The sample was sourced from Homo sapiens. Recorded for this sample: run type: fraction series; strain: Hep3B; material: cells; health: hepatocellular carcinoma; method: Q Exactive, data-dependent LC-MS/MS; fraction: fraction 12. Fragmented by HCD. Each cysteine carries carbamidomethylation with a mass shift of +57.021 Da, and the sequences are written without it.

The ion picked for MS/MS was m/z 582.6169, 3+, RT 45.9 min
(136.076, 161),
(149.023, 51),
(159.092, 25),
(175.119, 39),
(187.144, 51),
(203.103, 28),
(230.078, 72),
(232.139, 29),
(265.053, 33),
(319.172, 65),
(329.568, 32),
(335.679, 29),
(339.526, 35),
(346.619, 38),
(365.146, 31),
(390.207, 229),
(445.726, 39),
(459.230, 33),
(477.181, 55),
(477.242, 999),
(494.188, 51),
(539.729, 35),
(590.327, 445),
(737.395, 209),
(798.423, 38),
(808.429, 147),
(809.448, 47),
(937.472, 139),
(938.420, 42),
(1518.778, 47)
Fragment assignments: y1+ +R = 175.119 | y2+ +G = 232.139 | y3+ +S = 319.172 | y4+ +A = 390.207 | y5+ +S = 477.242 | y6+ +I = 590.327 | y7+ +F = 737.395 | y8+ +A = 808.429 | y9+ +E = 937.472 | b3+ +GGD = 230.078 | b5+ +YT = 494.188 | b9+ = 938.420 | y5-H2O+ = 459.230 | int TT = 203.103 | Y immonium = 136.076
Best match: GGDYTTTIEAFISASGR
Conf.: 99%
Molecular formula: C75H116N20O28 | Calculated monoisotopic mass: 1744.8268 Da | Bonds covered: 11 of 16 | From protein: Bifunctional glutamate/proline--tRNA ligase (EPRS1, P07814) | Residues: 1218-1234 | Protein's organism: Homo sapiens | Observed mass: 1744.829 Da | Residues whose order the peaks leave open: G1-D3, Y4-T5, T6-I8